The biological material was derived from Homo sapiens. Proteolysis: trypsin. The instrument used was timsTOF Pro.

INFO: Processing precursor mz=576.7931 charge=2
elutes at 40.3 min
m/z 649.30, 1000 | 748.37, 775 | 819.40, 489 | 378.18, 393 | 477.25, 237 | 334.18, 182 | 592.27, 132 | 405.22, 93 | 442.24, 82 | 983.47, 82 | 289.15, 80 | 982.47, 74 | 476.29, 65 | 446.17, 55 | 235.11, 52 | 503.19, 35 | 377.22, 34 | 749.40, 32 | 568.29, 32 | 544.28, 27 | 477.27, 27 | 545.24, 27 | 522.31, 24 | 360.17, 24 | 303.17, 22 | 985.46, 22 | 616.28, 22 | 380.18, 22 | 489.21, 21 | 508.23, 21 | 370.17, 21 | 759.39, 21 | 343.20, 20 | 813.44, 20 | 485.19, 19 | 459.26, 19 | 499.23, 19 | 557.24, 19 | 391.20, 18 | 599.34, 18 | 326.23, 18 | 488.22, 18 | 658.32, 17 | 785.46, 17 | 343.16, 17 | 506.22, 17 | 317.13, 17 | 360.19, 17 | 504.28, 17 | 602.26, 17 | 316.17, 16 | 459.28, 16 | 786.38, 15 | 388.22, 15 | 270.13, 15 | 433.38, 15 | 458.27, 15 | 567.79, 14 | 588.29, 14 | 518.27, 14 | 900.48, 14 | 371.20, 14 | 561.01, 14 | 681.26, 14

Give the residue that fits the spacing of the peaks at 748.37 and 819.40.
Taking the difference yields 71.03, in agreement with alanine (A), residue mass 71.04.

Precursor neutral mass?
1151.572 Da, calculated as (m/z − 1.00728) × 2.

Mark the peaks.
378.18 -> y3, 477.25 -> y4, 592.27 -> y5, 649.30 -> y6, 748.37 -> y7, 819.40 -> y8, 982.47 -> y9, 334.18 -> b3, 405.22 -> b4, 504.28 -> b5, 360.17 -> y3-H2O, 316.17 -> b3-H2O, 658.32 -> b7-H2O, 377.22 -> a4, 476.29 -> a5, 567.79 -> prec-H2O(2+), 235.11 -> int YA, 343.16 -> int AVGD, 446.17 -> int GDVC(pam), 983.47 -> y9 13C

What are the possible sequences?
GIYAVGDVC(pam)GK
How sure: 0.99
Close rivals: nothing close

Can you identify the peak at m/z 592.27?
At m/z 592.27: y5, corresponding to the last 5 residues (DVCGK), charge 1+.

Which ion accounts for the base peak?
The peak at m/z 649.30 is the ion y6, which here means the last 6 residues (GDVCGK), charge 1+.